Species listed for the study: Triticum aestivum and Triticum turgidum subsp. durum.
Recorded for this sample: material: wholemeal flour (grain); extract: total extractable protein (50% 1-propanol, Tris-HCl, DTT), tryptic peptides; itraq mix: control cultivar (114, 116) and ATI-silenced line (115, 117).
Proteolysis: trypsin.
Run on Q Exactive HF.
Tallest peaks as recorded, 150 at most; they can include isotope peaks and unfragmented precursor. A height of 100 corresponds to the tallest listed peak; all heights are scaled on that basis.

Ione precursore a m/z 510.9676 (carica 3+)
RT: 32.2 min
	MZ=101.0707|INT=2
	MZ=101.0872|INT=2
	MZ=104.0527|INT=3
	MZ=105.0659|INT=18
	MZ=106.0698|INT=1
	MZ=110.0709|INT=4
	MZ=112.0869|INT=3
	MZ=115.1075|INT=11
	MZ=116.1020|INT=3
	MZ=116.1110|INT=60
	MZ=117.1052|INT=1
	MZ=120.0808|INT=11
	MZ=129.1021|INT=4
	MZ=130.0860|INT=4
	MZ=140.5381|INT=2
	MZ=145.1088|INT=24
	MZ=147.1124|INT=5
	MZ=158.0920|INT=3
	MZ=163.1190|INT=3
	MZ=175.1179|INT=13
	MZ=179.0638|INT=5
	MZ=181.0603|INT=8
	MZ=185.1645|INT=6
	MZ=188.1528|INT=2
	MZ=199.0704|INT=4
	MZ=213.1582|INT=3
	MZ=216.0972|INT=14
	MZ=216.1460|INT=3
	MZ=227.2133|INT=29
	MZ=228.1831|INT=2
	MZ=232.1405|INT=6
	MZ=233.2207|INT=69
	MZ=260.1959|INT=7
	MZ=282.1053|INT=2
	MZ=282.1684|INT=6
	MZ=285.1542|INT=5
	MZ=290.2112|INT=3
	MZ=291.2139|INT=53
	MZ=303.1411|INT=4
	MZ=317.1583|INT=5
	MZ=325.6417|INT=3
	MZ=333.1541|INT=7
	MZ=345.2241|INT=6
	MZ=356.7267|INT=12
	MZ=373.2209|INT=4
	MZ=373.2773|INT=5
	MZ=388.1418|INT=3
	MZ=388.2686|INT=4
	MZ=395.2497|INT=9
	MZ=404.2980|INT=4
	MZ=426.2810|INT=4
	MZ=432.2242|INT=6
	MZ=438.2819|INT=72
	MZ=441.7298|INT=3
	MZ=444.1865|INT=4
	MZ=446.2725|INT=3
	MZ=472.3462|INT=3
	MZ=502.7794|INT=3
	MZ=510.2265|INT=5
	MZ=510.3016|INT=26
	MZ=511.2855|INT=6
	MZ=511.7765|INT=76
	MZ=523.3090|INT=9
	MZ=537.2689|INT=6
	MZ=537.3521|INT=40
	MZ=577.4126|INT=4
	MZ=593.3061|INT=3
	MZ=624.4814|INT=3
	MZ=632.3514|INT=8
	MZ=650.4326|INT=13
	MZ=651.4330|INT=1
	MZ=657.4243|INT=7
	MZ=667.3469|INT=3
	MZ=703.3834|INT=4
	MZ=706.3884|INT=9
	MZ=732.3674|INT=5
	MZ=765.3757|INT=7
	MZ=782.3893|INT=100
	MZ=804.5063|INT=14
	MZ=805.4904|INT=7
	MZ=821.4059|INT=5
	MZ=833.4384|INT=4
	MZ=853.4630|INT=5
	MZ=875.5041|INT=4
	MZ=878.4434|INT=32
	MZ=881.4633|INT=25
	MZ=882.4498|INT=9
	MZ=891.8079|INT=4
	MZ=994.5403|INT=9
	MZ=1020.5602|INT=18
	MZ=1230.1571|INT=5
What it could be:
#1 [+144.1021]-HIQSGDVLVFK[+144.1021] [99%]
PTMs: an iTRAQ 4-plex tag on the N-terminus and an iTRAQ 4-plex tag on K11
Formula: C65[13C]6H115N17[15N]2O18
Calculated mass: 1529.8809 Da
Matched intensity: 47%
Backbone bonds with an ion: 8 of 10
Order not shown by the fragments: S4-D6
Annotation: 101.0707 Imm-Q; 110.0709 Imm-H; 115.1075 tag reporter; 116.1020 tag reporter; 116.1110 tag reporter; 117.1052 tag reporter; 120.0808 Imm-F; 145.1088 tag ion; 185.1645 internal-VL-CO; 213.1582 internal-VL; 216.0972 internal-QS; 282.1684 b1; 291.2139 y1; 388.1418 internal-QSGD; 395.2497 b2; 432.2242 b7-H2O++; 438.2819 y2; 523.3090 b3; 537.3521 y3; 650.4326 y4; 651.4330 y4 13C; 782.3893 b6; 853.4630 a7; 881.4633 b7; 994.5403 b8